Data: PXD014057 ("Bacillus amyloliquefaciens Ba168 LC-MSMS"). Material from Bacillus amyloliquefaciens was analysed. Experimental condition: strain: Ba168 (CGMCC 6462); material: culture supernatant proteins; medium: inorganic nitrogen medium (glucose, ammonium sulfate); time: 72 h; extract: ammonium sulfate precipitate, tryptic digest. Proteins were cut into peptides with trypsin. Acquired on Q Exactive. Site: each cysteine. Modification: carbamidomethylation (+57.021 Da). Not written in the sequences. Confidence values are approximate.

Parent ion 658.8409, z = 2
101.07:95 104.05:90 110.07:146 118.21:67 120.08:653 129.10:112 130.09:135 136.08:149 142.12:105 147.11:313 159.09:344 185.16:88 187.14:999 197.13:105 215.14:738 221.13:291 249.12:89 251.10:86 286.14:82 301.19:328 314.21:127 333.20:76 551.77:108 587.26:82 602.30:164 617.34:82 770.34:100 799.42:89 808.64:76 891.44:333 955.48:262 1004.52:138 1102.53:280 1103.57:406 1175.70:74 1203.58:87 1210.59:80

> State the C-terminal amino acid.
It is lysine (K).

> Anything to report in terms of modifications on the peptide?
No reportable modification.

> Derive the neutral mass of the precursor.
1315.667 Da, obtained as 2 × (m/z − 1.00728).

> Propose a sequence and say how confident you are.
ITFSNHVNAWK
Probability: 99%
Competing matches: none in contention

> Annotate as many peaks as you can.
mz,ion
147.11,y1+
333.20,y2+
617.34,y5+
955.48,y8+
1102.53,y9+
551.77,y9++
1203.58,y10+
602.30,y10++
215.14,b2+
799.42,b7+
129.10,y1-H2O+
130.09,y1-NH3+
197.13,b2-H2O+
187.14,a2+
221.13,int. TF-CO
249.12,int. TF
110.07,Imm-H
120.08,Imm-F
159.09,Imm-W

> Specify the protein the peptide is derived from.
Endo-1,4-beta-xylanase (xya, B5M6I0), residues 172 to 182 (shared; other genes: 3).

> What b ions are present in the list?
b2 and b7.

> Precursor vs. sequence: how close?
The theoretical value, m/z 658.8409, yields a relative error of -0.1 ppm.

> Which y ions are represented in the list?
y1, y2, y5, y8, y9 and y10.